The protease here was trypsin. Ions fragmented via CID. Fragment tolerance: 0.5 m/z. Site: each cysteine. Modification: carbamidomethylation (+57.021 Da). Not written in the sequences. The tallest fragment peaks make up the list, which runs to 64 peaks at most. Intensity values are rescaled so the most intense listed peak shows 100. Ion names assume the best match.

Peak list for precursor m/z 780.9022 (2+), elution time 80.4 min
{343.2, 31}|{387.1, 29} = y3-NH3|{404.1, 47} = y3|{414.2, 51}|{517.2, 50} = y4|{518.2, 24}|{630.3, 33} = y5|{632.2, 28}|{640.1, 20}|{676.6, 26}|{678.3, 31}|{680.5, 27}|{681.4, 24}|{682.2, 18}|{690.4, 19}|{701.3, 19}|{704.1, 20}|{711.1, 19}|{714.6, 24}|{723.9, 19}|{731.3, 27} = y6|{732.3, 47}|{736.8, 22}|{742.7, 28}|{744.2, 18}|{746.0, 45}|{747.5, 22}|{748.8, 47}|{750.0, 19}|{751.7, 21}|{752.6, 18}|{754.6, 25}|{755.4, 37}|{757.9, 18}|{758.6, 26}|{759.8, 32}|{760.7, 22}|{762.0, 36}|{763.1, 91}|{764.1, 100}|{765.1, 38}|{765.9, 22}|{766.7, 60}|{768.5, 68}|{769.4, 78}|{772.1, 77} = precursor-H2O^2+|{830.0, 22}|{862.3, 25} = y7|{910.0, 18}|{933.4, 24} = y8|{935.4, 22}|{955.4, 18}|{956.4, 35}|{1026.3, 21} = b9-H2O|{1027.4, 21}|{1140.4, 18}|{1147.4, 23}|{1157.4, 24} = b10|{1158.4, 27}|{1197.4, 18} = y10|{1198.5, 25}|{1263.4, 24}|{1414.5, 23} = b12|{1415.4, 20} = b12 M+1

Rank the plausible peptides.
SYITYAMTLLQEK, almost certain, 99%